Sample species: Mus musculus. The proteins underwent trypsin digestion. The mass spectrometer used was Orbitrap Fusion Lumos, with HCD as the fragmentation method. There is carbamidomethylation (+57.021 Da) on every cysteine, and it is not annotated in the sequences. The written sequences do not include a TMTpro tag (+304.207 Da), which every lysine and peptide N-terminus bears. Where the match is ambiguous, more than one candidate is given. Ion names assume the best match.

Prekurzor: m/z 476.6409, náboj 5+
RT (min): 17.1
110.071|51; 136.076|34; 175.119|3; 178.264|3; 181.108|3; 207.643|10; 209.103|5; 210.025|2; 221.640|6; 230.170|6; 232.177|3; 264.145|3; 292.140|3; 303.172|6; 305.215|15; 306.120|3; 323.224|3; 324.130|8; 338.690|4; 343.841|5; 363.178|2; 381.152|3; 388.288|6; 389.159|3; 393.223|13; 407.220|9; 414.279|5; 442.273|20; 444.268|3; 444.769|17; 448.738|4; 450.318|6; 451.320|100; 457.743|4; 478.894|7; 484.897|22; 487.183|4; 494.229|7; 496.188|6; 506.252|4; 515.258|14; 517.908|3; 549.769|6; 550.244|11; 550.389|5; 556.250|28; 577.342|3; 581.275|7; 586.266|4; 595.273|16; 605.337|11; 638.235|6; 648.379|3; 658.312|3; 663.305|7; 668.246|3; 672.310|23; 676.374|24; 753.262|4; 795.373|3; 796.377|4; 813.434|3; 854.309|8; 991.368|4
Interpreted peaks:
451.32 y1
550.39 y2
442.27 b1
221.64 b1++
605.34 b2
303.17 b2++
676.37 b3
338.69 b3++
813.43 b4
407.22 b4++
457.74 b5++
515.26 b6++
343.84 b6+++
595.27 b7++
672.31 b9++
494.23 b10+++
517.91 b11+++
556.25 b12+++
448.74 b5-H2O++
506.25 b6-H2O++
586.27 b7-H2O++
663.31 b9-H2O++
414.28 a1
577.34 a2
648.38 a3
181.11 int AH-CO
209.10 int AH
292.14 int PGH
324.13 int HAD
363.18 int PGHA
381.15 int GHAD
110.07 Imm-H
136.08 Imm-Y
305.22 tag ion
Sequence: HYAHTDCPGHADYVK [secure, 99%]
Mods: only the fixed ones
Calculated mass: 2378.1723 Da
Precursor error: -1.8 ppm
Bonds covered: 13 of 14
Protein match: Elongation factor Tu, mitochondrial (Tufm, Q8BFR5)
Protein's organism: Mus musculus
Order not shown by the fragments: P8-G9